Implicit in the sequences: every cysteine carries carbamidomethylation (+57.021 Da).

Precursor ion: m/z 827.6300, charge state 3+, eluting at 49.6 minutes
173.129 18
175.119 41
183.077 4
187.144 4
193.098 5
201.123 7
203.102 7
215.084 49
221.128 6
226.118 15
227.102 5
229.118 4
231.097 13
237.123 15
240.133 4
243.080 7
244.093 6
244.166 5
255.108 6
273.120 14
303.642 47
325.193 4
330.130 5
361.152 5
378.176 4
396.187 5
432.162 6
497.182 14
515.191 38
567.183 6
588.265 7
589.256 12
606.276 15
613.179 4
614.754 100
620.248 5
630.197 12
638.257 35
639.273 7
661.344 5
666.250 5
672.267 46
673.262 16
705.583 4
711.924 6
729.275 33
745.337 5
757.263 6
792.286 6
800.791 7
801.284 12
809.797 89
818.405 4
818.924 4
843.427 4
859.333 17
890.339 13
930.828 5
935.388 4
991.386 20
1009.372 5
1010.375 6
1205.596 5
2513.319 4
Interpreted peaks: y1 at 175.119; y2-NH3 at 273.120; y4++ at 303.642; y5++ at 361.152; int. DCR at 432.162; y4-H2O at 588.265; y4-NH3 at 589.256; y4 at 606.276; y10++ at 614.754; y11++ at 672.267; y13-H2O++ at 800.791; y13-NH3++ at 801.284; y13++ at 809.797; y14++ at 859.333; y7-NH3 at 890.339; y15-NH3++ at 930.828; y8-NH3 at 991.386
Candidate: (ac)-CVNGMCVCDDGYTGEDCRDR (good)
Formula: C93H145N31O39S5
Monoisotopic mass: 2479.8920 Da
Precursor mass error: -9.6 ppm
Share of listed intensity explained: 51%
Protein's organism: Homo sapiens
Observed mass: 2479.868 Da
Residues the ladder does not order: C1-C6, C8-D9, G11-E15, C17-D19

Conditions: In terms of species, the sample is from Homo sapiens. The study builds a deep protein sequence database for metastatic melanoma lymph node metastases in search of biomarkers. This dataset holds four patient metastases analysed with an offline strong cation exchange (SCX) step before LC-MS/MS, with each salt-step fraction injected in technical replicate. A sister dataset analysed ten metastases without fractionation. The sample: material: lymph node metastasis tissue; clinical group: metastatic melanoma; extract: tryptic peptides, SCX fractionated; method: nano-LC C18, Q Exactive top10 DDA; fraction: SCX fraction 100 mM KCl. Proteolytic enzyme: trypsin. Tandem mass spectra were obtained by HCD.